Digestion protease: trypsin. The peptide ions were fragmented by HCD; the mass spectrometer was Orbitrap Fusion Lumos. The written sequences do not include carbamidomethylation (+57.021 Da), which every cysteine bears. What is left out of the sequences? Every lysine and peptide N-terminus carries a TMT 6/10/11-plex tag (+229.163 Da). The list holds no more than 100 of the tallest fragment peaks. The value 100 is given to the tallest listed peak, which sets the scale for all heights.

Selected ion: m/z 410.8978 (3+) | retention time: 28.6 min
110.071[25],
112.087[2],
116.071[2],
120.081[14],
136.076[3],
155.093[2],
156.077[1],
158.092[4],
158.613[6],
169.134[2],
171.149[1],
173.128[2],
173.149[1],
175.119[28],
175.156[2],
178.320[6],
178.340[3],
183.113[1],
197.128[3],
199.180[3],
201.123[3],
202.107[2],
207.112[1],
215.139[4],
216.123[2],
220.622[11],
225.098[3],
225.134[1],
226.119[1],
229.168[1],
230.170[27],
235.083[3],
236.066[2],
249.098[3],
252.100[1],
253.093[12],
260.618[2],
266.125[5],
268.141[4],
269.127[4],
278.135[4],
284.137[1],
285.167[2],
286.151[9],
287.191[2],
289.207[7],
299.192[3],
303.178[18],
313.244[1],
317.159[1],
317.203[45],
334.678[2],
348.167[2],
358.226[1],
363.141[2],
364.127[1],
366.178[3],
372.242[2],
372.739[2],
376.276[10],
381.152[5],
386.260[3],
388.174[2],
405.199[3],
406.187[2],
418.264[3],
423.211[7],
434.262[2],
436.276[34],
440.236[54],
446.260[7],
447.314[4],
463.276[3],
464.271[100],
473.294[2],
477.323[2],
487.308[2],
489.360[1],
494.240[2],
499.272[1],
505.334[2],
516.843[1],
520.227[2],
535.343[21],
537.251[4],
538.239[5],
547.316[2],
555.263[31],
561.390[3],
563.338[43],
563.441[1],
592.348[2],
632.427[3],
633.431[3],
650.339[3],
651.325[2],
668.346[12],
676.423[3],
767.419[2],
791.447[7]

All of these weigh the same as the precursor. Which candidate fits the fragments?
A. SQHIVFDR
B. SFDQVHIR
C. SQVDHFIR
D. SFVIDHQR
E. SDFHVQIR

D fits best. The counts of b and y ions that match are 2 for A, 4 for B, 2 for C, 14 for D and 2 for E.

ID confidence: 0.99
Explained peaks: {"110.07": "H immonium", "112.09": "R-NH3 immonium", "120.08": "F immonium", "158.09": "y1-NH3+", "175.12": "y1+", "220.62": "y3++", "225.10": "int(DH-CO)", "230.17": "cleaved tag", "253.09": "int(DH)", "266.13": "int(HQ)", "269.13": "y4-H2O++", "278.14": "y4++", "285.17": "y2-H2O+", "286.15": "y2-NH3+", "289.21": "a1+", "303.18": "y2+", "317.20": "b1+", "334.68": "y5++", "366.18": "int(IDH)", "381.15": "int(DHQ)", "423.21": "y3-NH3+", "436.28": "a2+", "440.24": "y3+", "446.26": "b2-H2O+", "464.27": "b2+", "535.34": "a3+", "537.25": "y4-H2O+", "538.24": "y4-NH3+", "555.26": "y4+", "563.34": "b3+", "650.34": "y5-H2O+", "651.33": "y5-NH3+", "668.35": "y5+", "676.42": "b4+", "767.42": "y6+", "791.45": "b5+"}